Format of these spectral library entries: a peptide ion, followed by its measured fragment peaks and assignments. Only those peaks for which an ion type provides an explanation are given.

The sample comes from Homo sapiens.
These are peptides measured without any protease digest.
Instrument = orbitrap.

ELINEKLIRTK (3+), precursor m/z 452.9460
102.054 4 a1
129.103 16 y1-H2O
215.139 14 a2
216.099 4 internal NE-CO
225.124 3 b2-H2O
228.134 5 internal IN
244.094 6 internal NE
372.236 6 y9+++
404.261 9 y3
485.271 4 internal INEK
492.303 4 y8-H2O++
517.348 21 y4
548.849 5 y9-H2O++
614.395 3 y10++
630.429 33 y5
758.526 23 y6
869.562 16 y7-H2O
887.563 19 y7
984.585 42 y8-NH3
1001.622 100 y8
1097.668 12 y9-NH3
1114.698 67 y9
How sure: confident

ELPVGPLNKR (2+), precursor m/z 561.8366
84.082 2 immonium K-NH3
86.097 5 immonium L/I
112.087 1 immonium R-NH3
169.134 12 internal PV-CO
175.119 5 y1
197.129 8 internal PV
215.140 13 a2
225.124 2 b2-H2O
243.134 4 b2
254.150 2 internal PVG
322.178 1 b3-H2O
627.395 9 y5
684.415 41 y6
783.485 15 y7
880.537 100 y8
993.615 3 y9
How sure: confident

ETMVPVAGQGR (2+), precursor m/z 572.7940
104.053 8 immonium M
169.134 2 internal VP-CO
175.120 3 y1
197.129 2 internal VP
203.103 1 a2
213.087 10 b2-H2O
231.098 5 b2
344.128 18 b3-H2O
362.139 8 b3
417.220 3 y4
488.258 7 y5
587.327 2 y6
667.354 2 y7-NH3
684.381 100 y7
783.447 6 y8
914.486 4 y9
How sure: confident